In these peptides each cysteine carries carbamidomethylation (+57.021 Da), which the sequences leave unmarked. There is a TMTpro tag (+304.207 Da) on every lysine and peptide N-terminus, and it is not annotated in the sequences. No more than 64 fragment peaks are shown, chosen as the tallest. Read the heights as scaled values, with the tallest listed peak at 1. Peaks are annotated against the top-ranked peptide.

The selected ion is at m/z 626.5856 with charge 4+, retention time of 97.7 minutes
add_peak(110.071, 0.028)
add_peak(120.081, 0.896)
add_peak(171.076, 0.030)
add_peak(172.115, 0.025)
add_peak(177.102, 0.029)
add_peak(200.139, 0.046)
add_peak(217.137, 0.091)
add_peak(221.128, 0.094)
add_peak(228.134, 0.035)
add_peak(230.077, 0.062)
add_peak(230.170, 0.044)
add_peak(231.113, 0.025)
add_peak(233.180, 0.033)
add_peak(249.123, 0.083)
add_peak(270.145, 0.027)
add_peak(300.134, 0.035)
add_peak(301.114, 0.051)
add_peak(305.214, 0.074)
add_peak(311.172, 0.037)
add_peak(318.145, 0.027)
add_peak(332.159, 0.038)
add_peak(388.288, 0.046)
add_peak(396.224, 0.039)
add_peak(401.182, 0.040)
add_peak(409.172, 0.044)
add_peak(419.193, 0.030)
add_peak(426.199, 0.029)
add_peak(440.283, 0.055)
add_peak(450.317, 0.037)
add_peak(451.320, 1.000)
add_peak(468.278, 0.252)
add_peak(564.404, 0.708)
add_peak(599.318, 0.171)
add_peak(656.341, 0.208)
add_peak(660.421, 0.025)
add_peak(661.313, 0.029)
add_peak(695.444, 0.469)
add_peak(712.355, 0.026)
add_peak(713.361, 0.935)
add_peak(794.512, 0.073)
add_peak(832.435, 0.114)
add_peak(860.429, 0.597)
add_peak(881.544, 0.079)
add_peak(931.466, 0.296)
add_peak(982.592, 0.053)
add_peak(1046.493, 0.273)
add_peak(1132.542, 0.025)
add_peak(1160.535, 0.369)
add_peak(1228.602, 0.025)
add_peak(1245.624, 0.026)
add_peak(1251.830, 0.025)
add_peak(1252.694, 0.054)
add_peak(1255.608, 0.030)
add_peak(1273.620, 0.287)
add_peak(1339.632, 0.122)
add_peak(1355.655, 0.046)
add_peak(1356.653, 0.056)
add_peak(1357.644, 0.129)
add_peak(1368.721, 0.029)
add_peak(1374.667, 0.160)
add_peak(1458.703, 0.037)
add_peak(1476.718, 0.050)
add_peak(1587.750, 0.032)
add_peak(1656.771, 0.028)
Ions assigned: 451.32 = y1, 564.40 = y2, 695.44 = y3, 794.51 = y4, 881.54 = y5, 982.59 = y6, 468.28 = b1, 599.32 = b2, 656.34 = b3, 713.36 = b4, 860.43 = b5, 931.47 = b6, 1046.49 = b7, 1160.54 = b8, 1273.62 = b9, 1374.67 = b10, 1255.61 = b9-H2O, 1356.65 = b10-H2O, 1357.64 = b10-NH3, 440.28 = a1, 832.44 = a5, 1132.54 = a8, 1245.62 = a9, 200.14 = int(NI-CO), 221.13 = int(TF-CO), 228.13 = int(NI), 230.08 = int(DN), 231.11 = int(TF-H2O), 249.12 = int(TF), 301.11 = int(ADN), 419.19 = int(TSVM), 120.08 = immonium F, 305.21 = tag ion
Best match: YMGGFADNITFTSVMLK
Estimated probability: 99%
Mods: only the fixed ones | Share of listed intensity explained: 87% | Backbone bonds with an ion: 16 of 16 | Stretches of unproven order: none

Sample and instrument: The sample comes from Rattus norvegicus. Digestion was done with trypsin. The peptides were measured on Q Exactive HF.